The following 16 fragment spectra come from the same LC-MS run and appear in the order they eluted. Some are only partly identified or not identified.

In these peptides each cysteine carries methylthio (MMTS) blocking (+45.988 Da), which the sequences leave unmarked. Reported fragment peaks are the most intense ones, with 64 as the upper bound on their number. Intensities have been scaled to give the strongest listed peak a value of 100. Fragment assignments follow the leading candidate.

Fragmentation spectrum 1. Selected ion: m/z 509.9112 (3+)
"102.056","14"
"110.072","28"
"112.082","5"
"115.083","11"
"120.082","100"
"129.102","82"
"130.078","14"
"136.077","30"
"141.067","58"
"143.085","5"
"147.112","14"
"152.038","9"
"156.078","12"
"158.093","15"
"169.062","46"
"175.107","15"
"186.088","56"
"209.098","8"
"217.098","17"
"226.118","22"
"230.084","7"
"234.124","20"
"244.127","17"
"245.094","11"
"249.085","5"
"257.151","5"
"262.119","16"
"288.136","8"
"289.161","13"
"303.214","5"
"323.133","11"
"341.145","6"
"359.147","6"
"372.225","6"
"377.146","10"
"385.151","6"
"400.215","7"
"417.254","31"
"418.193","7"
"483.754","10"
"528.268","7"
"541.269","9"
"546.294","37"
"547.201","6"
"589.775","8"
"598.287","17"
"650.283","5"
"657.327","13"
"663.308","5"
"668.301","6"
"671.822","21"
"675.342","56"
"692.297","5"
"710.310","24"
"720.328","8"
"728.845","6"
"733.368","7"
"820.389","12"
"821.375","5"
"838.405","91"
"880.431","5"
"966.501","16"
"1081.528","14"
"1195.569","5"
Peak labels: imm. E 102.056 | imm. F 120.082 | y1-H2O 129.102 | imm. Y 136.077 | y1 147.112 | a2 158.093 | b2-NH3 169.062 | b2 186.088 | internal-NF-CO 234.124 | internal-DK 244.127 | internal-NF 262.119 | y2 303.214 | internal-FND 377.146 | y3 417.254 | b7-H2O++ 418.193 | y7++ 483.754 | y8++ 541.269 | y4 546.294 | y9-NH3++ 589.775 | y9++ 598.287 | y5-H2O 657.327 | y10-NH3++ 663.308 | y10++ 671.822 | y5 675.342 | y11-NH3++ 720.328 | y11++ 728.845 | y6-H2O 820.389 | y6-NH3 821.375 | y6 838.405 | y7 966.501 | y8 1081.528 | y9 1195.569
Rank 1: ANFNDKYEENRK
Estimated probability: 0.99
Modified residues: none | Precursor error: +0.3 ppm | Backbone bonds with an ion: 11 of 11 | Order not fixed by the main ion series: none

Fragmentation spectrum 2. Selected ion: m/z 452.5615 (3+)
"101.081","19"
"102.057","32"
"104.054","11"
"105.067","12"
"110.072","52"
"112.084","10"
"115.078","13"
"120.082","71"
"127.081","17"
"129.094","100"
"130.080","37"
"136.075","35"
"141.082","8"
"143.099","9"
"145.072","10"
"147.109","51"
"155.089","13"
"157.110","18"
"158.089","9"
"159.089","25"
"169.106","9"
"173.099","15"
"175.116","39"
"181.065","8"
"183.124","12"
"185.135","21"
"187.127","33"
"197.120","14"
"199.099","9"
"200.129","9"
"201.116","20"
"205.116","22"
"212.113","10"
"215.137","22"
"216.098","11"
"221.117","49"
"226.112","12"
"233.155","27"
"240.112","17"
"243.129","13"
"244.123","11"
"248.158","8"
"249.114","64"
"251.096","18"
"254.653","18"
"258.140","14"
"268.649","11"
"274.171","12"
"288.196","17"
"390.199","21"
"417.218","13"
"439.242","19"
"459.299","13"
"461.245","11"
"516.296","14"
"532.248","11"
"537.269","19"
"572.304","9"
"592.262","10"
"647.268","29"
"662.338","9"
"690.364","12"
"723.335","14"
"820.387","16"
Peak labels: imm. E 102.057 | imm. F 120.082 | y3-H2O++ 158.089 | b6++ 268.649 | y4 390.199 | b5 439.242 | b12-NH3++ 532.248 | y5 537.269 | b8 690.364 | y7 723.335 | y8 820.387
Rank 1: AGPRGPPGEFGGEK
Estimated probability: 0.90
Modified residues: none | Precursor error: -0.2 ppm | Backbone bonds with an ion: 6 of 13 | Order not fixed by the main ion series: A1-G5, G11-K14

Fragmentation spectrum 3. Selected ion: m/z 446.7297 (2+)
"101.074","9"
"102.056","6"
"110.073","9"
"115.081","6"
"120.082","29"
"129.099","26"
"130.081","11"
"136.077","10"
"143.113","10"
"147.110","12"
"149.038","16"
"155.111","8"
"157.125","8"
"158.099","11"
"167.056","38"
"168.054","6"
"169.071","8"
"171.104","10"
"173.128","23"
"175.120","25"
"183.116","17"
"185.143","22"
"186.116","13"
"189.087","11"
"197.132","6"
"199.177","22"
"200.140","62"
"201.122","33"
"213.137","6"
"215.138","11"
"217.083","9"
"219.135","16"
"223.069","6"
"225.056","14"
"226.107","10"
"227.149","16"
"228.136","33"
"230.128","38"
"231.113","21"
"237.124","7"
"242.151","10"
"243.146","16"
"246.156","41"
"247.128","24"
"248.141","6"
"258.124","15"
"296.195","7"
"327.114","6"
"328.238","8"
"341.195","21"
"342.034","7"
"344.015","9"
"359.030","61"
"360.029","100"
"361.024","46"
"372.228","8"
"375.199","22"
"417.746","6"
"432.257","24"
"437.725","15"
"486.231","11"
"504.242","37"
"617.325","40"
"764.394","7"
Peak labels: imm. E 102.056 | imm. F 120.082 | y1 175.120 | y2 246.156 | a2 248.141 | b2-H2O 258.124 | y3 375.199 | precursor-H2O++ 437.725 | y4-H2O 486.231 | y4 504.242 | y5 617.325 | y6 764.394
Rank 1: QFLEEAR
Estimated probability: 0.99
Modified residues: none | Precursor error: -0.2 ppm | Backbone bonds with an ion: 6 of 6 | Order not fixed by the main ion series: none

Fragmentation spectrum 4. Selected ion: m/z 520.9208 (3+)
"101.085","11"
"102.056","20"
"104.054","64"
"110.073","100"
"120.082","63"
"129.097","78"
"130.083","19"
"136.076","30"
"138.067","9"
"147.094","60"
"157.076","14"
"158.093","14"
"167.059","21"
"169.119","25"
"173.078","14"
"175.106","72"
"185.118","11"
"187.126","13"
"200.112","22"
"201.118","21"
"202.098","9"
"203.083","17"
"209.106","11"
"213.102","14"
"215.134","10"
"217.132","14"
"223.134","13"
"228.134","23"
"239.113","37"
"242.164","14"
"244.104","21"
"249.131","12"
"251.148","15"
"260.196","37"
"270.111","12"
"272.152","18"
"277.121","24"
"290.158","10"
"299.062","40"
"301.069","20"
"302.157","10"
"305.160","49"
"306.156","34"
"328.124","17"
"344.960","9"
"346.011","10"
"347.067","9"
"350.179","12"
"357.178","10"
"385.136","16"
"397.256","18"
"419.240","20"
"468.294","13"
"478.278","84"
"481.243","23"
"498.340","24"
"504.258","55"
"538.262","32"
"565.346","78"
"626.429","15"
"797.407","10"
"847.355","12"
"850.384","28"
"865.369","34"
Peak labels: imm. E 102.056 | imm. M 104.054 | imm. H 110.073 | b2 239.113 | y2 260.196 | internal-GPD 270.111 | internal-PAH 306.156 | internal-GPDD 385.136 | y3 397.256 | internal-PAHI 419.240 | y4 468.294 | b4 481.243 | b5 538.262 | y5 565.346 | b8-H2O 847.355 | b8 865.369
Rank 1: HTLEGPDDMPAHIK
Estimated probability: 0.99
Modified residues: none | Precursor error: +0.2 ppm | Backbone bonds with an ion: 8 of 13 | Order not fixed by the main ion series: H1-T2, L3-E4, P6-D8, I13-K14

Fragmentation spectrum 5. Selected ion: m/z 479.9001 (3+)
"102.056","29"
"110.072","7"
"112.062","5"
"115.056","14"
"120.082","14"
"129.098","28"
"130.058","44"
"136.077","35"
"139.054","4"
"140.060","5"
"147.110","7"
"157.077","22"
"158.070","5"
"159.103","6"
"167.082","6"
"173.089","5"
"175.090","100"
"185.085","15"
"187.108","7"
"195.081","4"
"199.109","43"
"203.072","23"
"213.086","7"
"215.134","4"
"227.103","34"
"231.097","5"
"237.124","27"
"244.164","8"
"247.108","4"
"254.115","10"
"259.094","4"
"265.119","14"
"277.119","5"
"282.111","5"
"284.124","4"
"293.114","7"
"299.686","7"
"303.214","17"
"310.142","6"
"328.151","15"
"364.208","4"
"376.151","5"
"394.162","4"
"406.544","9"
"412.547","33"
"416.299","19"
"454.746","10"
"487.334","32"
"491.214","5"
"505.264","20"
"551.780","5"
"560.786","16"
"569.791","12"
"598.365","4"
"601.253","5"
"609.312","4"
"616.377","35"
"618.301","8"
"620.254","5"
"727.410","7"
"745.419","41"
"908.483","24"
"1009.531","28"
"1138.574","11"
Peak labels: imm. E 102.056 | imm. Y 136.077 | b3-H2O 282.111 | y5-H2O++ 299.686 | y2 303.214 | internal-PET-H2O 310.142 | internal-PET 328.151 | y6-H2O++ 364.208 | internal-ETY-H2O 376.151 | internal-ETY 394.162 | y10+++ 412.547 | y3 416.299 | y7++ 454.746 | y4 487.334 | internal-PETY 491.214 | y8++ 505.264 | y9-H2O++ 560.786 | y9++ 569.791 | y5-H2O 598.365 | y10-H2O++ 609.312 | y5 616.377 | internal-PETYE 620.254 | y6-H2O 727.410 | y6 745.419 | y7 908.483 | y8 1009.531 | y9 1138.574
Rank 1: DSPETYEEALKR
Estimated probability: 0.99
Modified residues: none | Precursor error: +0.1 ppm | Backbone bonds with an ion: 9 of 11 | Order not fixed by the main ion series: D1-S2, K11-R12

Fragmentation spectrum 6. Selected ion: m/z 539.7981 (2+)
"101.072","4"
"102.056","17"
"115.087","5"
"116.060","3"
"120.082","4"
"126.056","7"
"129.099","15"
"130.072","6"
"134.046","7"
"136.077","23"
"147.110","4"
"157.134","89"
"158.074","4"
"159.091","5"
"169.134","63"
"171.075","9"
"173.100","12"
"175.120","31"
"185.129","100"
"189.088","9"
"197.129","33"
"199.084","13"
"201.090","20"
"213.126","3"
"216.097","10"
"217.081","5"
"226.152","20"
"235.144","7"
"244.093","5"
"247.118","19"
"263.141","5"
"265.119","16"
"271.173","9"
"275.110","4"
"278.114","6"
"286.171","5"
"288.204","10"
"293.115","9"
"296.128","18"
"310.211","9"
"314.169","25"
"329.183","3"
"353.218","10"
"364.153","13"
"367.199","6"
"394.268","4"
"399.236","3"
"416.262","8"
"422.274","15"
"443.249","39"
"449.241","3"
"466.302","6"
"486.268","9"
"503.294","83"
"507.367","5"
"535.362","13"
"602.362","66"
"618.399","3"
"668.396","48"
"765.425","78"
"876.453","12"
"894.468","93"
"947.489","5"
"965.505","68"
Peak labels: imm. Q 101.072 | imm. E 102.056 | imm. Y 136.077 | a2 157.134 | y1 175.120 | b2 185.129 | internal-SQ 216.097 | internal-YV-CO 235.144 | internal-YV 263.141 | internal-EY-CO 265.119 | y2 288.204 | internal-EY 293.115 | b3 314.169 | internal-SQL 329.183 | internal-AEY 364.153 | y3-NH3 399.236 | y3 416.262 | y4-NH3 486.268 | y4 503.294 | y5 602.362 | y6 765.425 | y7-H2O 876.453 | y7 894.468 | y8-H2O 947.489 | y8 965.505
Rank 1: IAEYVSQLR
Estimated probability: 0.99
Modified residues: none | Precursor error: -0.2 ppm | Backbone bonds with an ion: 8 of 8 | Order not fixed by the main ion series: none

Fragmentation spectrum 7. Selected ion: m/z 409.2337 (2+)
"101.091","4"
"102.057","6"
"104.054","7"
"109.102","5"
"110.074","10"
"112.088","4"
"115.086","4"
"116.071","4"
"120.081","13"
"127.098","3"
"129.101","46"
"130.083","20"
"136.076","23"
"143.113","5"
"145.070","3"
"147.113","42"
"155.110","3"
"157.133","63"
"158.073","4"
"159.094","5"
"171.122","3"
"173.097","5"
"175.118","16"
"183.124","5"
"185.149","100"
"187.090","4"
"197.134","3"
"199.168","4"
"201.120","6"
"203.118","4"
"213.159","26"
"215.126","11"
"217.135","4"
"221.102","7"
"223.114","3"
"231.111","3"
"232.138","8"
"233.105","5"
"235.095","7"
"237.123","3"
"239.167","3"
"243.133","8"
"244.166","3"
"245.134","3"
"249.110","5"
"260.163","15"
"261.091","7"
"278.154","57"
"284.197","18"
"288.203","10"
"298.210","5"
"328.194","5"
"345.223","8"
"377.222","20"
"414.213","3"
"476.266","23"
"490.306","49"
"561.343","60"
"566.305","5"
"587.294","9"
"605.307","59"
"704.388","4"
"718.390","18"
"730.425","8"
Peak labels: imm. M 104.054 | imm. R-NH3 112.088 | y1 175.118 | b2 213.159 | y2 232.138 | y3-NH3 328.194 | y3 345.223 | y4 476.266 | y5-H2O 587.294 | y5 605.307 | y6 718.390
Rank 1: VLEMIGR
Estimated probability: 0.99
Modified residues: none | Precursor error: +0.1 ppm | Backbone bonds with an ion: 6 of 6 | Order not fixed by the main ion series: none

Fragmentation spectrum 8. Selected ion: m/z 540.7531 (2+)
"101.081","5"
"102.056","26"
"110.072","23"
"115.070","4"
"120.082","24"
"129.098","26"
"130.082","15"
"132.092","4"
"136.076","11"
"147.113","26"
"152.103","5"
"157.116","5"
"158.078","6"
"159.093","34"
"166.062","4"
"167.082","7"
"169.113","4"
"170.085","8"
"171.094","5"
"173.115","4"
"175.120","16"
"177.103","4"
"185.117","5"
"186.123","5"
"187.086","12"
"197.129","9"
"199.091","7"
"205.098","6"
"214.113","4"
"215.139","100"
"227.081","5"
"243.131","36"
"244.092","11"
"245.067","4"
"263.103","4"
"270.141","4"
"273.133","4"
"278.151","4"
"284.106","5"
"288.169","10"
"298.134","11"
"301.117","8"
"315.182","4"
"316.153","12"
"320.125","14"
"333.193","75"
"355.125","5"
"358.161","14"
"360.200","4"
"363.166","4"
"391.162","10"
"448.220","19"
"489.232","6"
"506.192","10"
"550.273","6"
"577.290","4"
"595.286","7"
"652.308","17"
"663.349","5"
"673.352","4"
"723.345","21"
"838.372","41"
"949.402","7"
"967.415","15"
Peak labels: imm. E 102.056 | imm. F 120.082 | y1 147.113 | imm. W 159.093 | internal-GF-CO 177.103 | internal-GF 205.098 | a2 215.139 | b2 243.131 | internal-DAG 244.092 | internal-FD 263.103 | y2-H2O 315.182 | internal-GFD 320.125 | y2 333.193 | b3 358.161 | internal-DAGF 391.162 | y3 448.220 | y4 595.286 | y5 652.308 | y6 723.345 | y7 838.372 | y8-H2O 949.402 | y8 967.415
Rank 1: LEDAGFDWK
Estimated probability: 0.99
Modified residues: none | Precursor error: -0.7 ppm | Backbone bonds with an ion: 8 of 8 | Order not fixed by the main ion series: none

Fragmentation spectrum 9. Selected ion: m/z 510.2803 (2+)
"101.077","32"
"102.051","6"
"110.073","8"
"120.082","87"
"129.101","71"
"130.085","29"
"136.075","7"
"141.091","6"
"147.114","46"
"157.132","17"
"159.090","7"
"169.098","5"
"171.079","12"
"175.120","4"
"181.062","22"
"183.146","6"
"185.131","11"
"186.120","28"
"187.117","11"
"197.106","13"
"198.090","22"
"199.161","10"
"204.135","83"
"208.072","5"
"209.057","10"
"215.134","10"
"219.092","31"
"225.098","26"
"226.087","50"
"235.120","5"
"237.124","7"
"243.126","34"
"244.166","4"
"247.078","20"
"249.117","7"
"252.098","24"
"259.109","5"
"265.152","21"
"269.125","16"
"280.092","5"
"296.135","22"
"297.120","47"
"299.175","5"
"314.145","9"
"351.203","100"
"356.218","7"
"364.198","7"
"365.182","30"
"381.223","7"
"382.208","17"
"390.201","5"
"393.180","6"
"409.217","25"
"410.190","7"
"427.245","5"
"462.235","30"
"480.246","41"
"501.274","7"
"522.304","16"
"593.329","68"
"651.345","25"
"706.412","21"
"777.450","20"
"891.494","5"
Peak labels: imm. F 120.082 | y1-H2O 129.101 | y1-NH3 130.085 | y1 147.114 | y2 204.135 | b2-H2O 225.098 | b3-H2O 296.135 | b3-NH3 297.120 | b3 314.145 | y3 351.203 | internal-LLE 356.218 | internal-LEF 390.201 | b4-H2O 409.217 | y4-H2O 462.235 | y4 480.246 | precursor-H2O++ 501.274 | b5-H2O 522.304 | y5 593.329 | b6-H2O 651.345 | y6 706.412 | y7 777.450 | y8 891.494
Rank 1: QNALLEFGK
Estimated probability: 0.99
Modified residues: none | Precursor error: +1.3 ppm | Backbone bonds with an ion: 8 of 8 | Protein's organism: Solanum tuberosum | Order not fixed by the main ion series: none

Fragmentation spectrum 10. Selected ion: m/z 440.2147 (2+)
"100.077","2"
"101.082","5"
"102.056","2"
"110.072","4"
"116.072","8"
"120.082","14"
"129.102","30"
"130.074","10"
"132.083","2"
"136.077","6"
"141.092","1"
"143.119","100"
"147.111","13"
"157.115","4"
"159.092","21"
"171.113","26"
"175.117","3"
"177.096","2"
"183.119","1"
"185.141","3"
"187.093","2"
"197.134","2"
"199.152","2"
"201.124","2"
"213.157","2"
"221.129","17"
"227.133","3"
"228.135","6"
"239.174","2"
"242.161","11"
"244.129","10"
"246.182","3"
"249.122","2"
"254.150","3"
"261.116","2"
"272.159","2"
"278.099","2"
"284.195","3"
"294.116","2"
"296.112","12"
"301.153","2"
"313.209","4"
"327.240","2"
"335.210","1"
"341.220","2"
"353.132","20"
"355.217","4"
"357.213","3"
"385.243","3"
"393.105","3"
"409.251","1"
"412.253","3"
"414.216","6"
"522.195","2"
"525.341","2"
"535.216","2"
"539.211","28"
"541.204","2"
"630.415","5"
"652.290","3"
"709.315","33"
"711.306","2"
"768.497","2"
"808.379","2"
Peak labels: y1-H2O 129.102 | a2 143.119 | y1 147.111 | imm. W 159.092 | b2 171.113 | b3 228.135 | y2-H2O 278.099 | y2 296.112 | b4 341.220 | y3 353.132 | internal-WGC 393.105 | internal-GIWG 414.216 | y4 539.211 | y5 652.290 | y6 709.315 | y7 808.379
Rank 1: AVGIWGCK
Estimated probability: 0.99
Modified residues: only the fixed ones | Precursor error: +0.7 ppm | Backbone bonds with an ion: 7 of 7 | Order not fixed by the main ion series: none

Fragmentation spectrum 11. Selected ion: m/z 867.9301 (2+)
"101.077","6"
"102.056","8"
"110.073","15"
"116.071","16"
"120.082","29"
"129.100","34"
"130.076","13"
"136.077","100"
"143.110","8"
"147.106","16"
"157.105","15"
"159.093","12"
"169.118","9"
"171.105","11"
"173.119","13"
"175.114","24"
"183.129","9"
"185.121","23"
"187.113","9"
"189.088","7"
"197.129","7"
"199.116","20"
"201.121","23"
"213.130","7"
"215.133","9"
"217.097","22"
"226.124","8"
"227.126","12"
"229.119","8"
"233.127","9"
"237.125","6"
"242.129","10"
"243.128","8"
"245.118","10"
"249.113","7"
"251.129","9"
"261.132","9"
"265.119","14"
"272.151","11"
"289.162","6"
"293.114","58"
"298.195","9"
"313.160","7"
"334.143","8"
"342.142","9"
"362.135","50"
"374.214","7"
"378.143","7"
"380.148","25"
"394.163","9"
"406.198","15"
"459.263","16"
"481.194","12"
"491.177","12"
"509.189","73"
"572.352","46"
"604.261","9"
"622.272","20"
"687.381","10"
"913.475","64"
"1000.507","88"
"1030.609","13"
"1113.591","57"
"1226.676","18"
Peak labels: imm. E 102.056 | imm. Y 136.077 | a2 189.088 | internal-DI 229.119 | internal-TY-CO 237.125 | internal-TY 265.119 | y2 289.162 | internal-YE 293.114 | b3-H2O 362.135 | b3 380.148 | internal-TYE 394.163 | internal-YEI 406.198 | a4 481.194 | b4-H2O 491.177 | b4 509.189 | y5 572.352 | b5-H2O 604.261 | b5 622.272 | y6 687.381 | y8 913.475 | y9 1000.507 | y10 1113.591 | y11 1226.676
Rank 1: DTYEIISPEDIGLNR
Estimated probability: 0.99
Modified residues: none | Precursor error: -0.9 ppm | Backbone bonds with an ion: 8 of 14 | Order not fixed by the main ion series: D1-Y3, P8-E9, I11-L13, N14-R15

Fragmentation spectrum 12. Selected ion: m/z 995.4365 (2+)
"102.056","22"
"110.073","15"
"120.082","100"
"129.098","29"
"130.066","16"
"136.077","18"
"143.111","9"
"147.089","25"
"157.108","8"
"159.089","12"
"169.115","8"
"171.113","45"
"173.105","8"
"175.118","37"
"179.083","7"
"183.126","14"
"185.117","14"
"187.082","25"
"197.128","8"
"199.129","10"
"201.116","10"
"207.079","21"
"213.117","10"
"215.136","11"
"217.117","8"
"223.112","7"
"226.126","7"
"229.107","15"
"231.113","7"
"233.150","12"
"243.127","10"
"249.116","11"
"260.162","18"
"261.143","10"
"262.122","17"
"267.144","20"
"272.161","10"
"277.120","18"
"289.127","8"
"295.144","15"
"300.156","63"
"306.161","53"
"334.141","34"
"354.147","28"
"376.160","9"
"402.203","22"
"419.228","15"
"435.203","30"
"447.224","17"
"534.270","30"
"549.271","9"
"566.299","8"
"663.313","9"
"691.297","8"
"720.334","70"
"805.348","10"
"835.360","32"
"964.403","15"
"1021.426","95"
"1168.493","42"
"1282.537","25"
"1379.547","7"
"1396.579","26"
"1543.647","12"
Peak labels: imm. E 102.056 | imm. F 120.082 | y1-H2O 157.108 | b2 171.113 | y1 175.118 | a3 272.161 | internal-EF 277.120 | internal-FF 295.144 | b3 300.156 | y2 306.161 | internal-GEF 334.141 | internal-FNN 376.160 | a4 419.228 | y3 435.203 | b4 447.224 | y4 534.270 | y5 663.313 | y6 720.334 | b7-NH3 805.348 | y7 835.360 | y8 964.403 | y9 1021.426 | y10 1168.493 | y11 1282.537 | y12-NH3 1379.547 | y12 1396.579 | y13 1543.647
Rank 1: LGEFFNNFGEDGEVEMR
Estimated probability: 0.99
Modified residues: none | Precursor error: +0.5 ppm | Backbone bonds with an ion: 15 of 16 | Order not fixed by the main ion series: L1-G2

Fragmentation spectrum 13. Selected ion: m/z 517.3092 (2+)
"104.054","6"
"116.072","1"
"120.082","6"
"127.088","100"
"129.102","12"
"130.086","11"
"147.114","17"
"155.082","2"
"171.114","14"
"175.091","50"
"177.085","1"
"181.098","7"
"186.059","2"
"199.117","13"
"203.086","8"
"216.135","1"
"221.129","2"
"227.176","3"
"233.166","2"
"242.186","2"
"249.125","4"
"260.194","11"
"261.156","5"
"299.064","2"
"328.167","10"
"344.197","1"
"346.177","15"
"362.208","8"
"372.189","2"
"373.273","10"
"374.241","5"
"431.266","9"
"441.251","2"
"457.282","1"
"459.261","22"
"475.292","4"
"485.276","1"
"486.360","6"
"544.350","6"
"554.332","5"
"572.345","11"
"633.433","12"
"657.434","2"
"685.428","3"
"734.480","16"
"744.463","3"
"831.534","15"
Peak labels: imm. M 104.054 | imm. F 120.082 | y1-H2O 129.102 | y1-NH3 130.086 | y1 147.114 | a2 175.091 | b2 203.086 | y2-H2O 242.186 | y2 260.194 | internal-PTF-H2O 328.167 | internal-TFL-H2O 344.197 | internal-PTF 346.177 | internal-TFL 362.208 | internal-FLL 374.241 | internal-PTFL 459.261 | internal-TFLL 475.292 | y4 486.360 | internal-PTFLL 572.345 | y5 633.433 | internal-PTFLLL 685.428 | y6 734.480 | y7 831.534
Rank 1: AMPTFLLLK
Estimated probability: 0.99
Modified residues: none | Precursor error: -0.3 ppm | Backbone bonds with an ion: 6 of 8 | Order not fixed by the main ion series: A1-M2

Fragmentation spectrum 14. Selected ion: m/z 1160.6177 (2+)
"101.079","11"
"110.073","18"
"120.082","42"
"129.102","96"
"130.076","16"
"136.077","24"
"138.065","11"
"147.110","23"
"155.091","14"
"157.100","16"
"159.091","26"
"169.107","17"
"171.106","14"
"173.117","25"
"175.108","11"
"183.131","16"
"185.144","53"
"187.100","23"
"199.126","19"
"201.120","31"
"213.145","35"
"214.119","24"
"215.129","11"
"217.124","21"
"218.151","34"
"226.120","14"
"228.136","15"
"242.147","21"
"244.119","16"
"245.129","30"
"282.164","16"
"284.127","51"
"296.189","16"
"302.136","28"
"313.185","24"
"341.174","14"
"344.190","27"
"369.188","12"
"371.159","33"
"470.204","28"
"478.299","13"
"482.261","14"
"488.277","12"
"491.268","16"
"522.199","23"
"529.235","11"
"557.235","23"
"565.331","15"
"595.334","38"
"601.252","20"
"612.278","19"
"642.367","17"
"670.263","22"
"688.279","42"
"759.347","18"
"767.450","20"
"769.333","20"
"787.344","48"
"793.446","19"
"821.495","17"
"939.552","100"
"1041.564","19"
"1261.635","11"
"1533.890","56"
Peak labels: y1-H2O 129.102 | y1 147.110 | imm. W 159.091 | a3 214.119 | b4 371.159 | internal-PGEW 470.204 | internal-PPSSI 482.261 | b5 557.235 | internal-PPGSII 565.331 | b6-H2O 670.263 | b6 688.279 | a7 759.347 | y15++ 767.450 | b7-H2O 769.333 | b7 787.344 | y9 939.552 | y15 1533.890
Rank 1: SPGEWMVPPSSILPPGSIILDK
Estimated probability: 0.90
Modified residues: none | Precursor error: +1.0 ppm | Backbone bonds with an ion: 6 of 21 | Order not fixed by the main ion series: S1-E4, P8-L13, P14-D21

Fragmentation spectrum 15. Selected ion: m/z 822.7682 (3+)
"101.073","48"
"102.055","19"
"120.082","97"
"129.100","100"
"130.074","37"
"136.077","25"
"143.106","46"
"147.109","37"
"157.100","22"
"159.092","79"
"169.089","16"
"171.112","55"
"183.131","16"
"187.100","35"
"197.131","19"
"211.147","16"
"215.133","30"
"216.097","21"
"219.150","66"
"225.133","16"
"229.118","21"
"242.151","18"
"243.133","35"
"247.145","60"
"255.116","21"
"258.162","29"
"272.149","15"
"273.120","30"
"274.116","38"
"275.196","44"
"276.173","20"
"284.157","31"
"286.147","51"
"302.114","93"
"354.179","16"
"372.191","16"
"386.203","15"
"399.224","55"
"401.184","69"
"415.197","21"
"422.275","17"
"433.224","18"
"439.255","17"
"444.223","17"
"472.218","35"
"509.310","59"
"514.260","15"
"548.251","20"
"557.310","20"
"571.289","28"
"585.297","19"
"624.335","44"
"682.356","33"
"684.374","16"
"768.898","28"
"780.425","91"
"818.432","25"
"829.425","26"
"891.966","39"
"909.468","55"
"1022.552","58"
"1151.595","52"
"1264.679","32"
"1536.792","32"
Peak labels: imm. E 102.055 | imm. F 120.082 | imm. W 159.092 | b2 171.112 | internal-GSQ 273.120 | internal-VGSQ 372.191 | internal-GSQL 386.203 | b4 399.224 | internal-DWV 401.184 | internal-IDW 415.197 | y3 422.275 | internal-WVF 433.224 | internal-GIDW 472.218 | y4 509.310 | internal-DWVF 548.251 | a5 557.310 | b5 585.297 | y5 624.335 | b6 684.374 | y14++ 768.898 | y7 780.425 | y15++ 818.432 | y16++ 891.966 | y8 909.468 | y9 1022.552 | y10 1151.595 | y11 1264.679 | y14 1536.792
Rank 1: LGIDWVFVGSQLELEGVDSFKK
Estimated probability: 0.99
Modified residues: none | Precursor error: -0.6 ppm | Backbone bonds with an ion: 14 of 21 | Order not fixed by the main ion series: L1-G2, I3-D4, G9-Q11, G16-V17, F20-K22

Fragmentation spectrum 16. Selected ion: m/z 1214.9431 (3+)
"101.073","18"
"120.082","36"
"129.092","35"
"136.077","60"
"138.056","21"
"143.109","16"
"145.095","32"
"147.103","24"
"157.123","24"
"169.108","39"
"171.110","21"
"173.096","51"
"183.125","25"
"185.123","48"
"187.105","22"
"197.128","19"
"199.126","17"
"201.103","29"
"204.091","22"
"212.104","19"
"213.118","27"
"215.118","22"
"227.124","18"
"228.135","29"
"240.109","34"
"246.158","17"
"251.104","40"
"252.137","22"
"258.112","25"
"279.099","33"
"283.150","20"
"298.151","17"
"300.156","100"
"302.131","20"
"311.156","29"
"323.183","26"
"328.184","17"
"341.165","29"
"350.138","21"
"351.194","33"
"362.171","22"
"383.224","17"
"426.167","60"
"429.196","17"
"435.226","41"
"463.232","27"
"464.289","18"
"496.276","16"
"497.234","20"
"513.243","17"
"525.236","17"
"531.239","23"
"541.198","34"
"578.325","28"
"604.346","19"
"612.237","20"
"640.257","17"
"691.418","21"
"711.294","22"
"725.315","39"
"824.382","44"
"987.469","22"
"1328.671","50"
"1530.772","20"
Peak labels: imm. F 120.082 | imm. Y 136.077 | y3++ 145.095 | internal-IGG 228.135 | b3 300.156 | internal-ADY 350.138 | internal-FDV 362.171 | internal-DYF 426.167 | internal-YFDV 525.236 | internal-DYFD 541.198 | y6 604.346 | b6 725.315 | b7 824.382 | y12 1328.671 | y14 1530.772
Rank 1: LADYFDVIGGTSTGGLLTAM(ox)ITTPNENNRPFAAAK
Estimated probability: 0.60

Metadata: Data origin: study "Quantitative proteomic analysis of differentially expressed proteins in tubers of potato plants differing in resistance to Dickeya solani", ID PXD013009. organism=Solanum tuberosum. Sample conditions: material: tuber tissue. The digesting enzyme was trypsin. For these measurements the instrument was Q Exactive.